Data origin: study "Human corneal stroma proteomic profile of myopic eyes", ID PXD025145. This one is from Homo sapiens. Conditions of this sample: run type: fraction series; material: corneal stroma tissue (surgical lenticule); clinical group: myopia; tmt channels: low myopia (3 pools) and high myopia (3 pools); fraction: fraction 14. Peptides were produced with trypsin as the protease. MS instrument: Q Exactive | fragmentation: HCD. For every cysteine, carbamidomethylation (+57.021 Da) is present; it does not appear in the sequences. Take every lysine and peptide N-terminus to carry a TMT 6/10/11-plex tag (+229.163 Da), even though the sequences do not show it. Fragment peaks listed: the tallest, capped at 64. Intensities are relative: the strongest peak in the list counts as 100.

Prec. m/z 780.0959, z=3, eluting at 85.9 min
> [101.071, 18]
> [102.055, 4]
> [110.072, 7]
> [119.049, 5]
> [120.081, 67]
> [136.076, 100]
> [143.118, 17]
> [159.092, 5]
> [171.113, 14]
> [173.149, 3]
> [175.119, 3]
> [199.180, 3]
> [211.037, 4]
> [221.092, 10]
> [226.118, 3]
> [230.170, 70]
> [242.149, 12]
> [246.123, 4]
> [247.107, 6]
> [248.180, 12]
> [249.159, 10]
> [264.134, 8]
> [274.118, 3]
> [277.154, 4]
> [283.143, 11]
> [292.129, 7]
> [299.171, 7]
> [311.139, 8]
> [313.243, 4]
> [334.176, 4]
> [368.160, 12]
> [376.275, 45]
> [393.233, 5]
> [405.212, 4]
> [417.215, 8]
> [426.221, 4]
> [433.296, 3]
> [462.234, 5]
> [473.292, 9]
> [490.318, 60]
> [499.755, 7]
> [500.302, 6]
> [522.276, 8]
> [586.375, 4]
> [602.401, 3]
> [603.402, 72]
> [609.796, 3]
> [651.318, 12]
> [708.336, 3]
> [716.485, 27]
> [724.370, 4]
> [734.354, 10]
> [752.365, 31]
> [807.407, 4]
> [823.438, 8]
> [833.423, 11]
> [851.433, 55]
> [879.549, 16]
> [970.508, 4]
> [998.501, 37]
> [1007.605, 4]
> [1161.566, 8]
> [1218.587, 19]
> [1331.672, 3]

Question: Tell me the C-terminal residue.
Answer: Lysine, i.e. K.

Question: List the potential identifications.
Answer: YEETVFYGLQYILNK 0.99

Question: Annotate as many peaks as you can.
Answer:
ion	m/z
y1 +K	376.28
y2 +N	490.32
y3 +L	603.40
y4 +I	716.49
y5 +Y	879.55
y6 +Q	1007.61
b1 +Y	393.23
b2 +E	522.28
b3 +E	651.32
b4 +T	752.37
b5 +V	851.43
b6 +F	998.50
b7 +Y	1161.57
b8 +G	1218.59
b9 +L	1331.67
y2-NH3	473.29
y3-NH3	586.38
b4-H2O	734.35
b5-H2O	833.42
a4	724.37
a5	823.44
a6	970.51
GL-CO internal	143.12
GL internal	171.11
YG internal	221.09
LQ internal	242.15
YI-CO internal	249.16
QY-CO internal	264.13
YI internal	277.15
FY-CO internal	283.14
QY internal	292.13
GLQ internal	299.17
FY internal	311.14
YGL internal	334.18
FYG internal	368.16
LQY internal	405.21
YGLQ internal	462.23
imm Q	101.07
imm E	102.06
imm F	120.08
imm Y	136.08
tag ion	230.17

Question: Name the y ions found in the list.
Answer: y1, y2, y3, y4, y5 and y6.

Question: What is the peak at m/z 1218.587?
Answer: The identity of the m/z 1218.587 peak is b8: the first 8 residues (YEETVFYG), charge 1+.

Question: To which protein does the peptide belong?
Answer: Nicotinamide phosphoribosyltransferase (NAMPT, P43490), residues 54 to 68.

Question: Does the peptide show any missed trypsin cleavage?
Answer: No.